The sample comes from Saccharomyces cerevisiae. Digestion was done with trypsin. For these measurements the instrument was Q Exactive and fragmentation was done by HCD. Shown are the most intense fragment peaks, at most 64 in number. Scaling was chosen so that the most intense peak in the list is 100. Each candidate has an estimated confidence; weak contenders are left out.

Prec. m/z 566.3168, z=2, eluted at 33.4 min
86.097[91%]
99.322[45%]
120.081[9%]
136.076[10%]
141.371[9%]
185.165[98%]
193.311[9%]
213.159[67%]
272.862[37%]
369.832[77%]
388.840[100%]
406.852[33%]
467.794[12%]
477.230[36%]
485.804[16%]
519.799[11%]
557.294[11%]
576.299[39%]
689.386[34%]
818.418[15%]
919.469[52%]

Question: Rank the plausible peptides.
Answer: VLTELVGTGDK
P(correct): 0.99

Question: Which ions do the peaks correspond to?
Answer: 477.230 -> y5+ | 576.299 -> y6+ +V | 689.386 -> y7+ +L | 818.418 -> y8+ +E | 919.469 -> y9+ +T | 213.159 -> b2+ +VL | 185.165 -> a2+ | 86.097 -> immonium L/I

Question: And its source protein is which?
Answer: Nonsense-mediated mRNA decay protein 3 (UPF3, P48412), residues 259 to 269.

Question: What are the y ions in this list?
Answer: y5, y6, y7, y8 and y9.

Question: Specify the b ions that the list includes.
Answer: b2.